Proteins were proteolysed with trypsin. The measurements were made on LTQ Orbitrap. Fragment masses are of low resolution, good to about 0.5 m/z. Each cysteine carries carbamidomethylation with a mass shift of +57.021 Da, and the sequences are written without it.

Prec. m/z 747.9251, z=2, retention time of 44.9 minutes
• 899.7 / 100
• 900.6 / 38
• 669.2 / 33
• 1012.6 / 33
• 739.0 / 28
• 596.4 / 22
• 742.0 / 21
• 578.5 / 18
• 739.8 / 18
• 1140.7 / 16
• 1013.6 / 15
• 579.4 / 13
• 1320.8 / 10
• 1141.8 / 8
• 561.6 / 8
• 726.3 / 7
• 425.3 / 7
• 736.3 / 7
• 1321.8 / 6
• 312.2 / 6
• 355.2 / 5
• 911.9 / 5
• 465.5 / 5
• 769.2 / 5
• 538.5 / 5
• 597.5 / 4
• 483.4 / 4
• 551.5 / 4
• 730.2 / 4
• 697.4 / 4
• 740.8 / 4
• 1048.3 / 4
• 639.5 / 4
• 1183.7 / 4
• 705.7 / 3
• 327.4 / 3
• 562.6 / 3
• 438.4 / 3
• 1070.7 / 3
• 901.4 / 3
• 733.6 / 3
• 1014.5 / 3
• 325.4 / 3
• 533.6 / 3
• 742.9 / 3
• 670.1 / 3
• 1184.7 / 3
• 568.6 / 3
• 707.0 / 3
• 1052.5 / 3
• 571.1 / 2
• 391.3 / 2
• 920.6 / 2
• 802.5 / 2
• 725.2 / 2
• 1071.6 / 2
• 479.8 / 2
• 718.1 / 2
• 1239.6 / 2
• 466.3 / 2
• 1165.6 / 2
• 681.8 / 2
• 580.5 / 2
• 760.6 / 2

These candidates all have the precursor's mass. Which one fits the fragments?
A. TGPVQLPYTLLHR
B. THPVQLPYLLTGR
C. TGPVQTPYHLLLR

TGPVQLPYTLLHR, option A. Matching the b and y ions to the spectrum gives 18 for A, 4 for B and 11 for C.

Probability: 99%
Assignments: y2 = 312.2; b4 = 355.2; y3 = 425.3; b5 = 483.4; y4 = 538.5; b6-H2O = 578.5; b6 = 596.4; b6 isotope = 597.5; y5 = 639.5; y11 2+ = 669.2; p-H2O 2+ = 739.0; y6 = 802.5; y7 = 899.7; y7 isotope = 900.6; y8 = 1012.6; y8 isotope = 1013.6; b10 = 1070.7; b10 isotope = 1071.6; y9 = 1140.7; y9 isotope = 1141.8; b11-H2O = 1165.6; b11 = 1183.7; b11 isotope = 1184.7; b12 = 1320.8; b12 isotope = 1321.8